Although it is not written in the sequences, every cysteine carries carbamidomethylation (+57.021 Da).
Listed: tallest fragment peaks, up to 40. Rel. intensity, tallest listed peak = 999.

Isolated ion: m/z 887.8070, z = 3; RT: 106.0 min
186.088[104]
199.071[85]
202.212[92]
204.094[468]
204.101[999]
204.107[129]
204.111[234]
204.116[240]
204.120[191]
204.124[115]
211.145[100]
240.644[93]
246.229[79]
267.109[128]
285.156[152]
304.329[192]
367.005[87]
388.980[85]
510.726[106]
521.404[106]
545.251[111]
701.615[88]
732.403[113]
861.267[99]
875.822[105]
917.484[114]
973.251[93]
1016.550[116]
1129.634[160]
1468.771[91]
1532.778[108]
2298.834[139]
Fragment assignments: 1532.778 is y12; 267.109 is b2; 732.403 is b7; 917.484 is b9; 1016.550 is b10; 1129.634 is b11; 1468.771 is y12-CH4SO
Proposed peptides:
1) HEPVGIVGQVIPWNFPLVM[Oxidation]QAWK, 0.60
Neutral mass: 2660.399 Da

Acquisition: Protease used: trypsin. These spectra were measured on Q Exactive.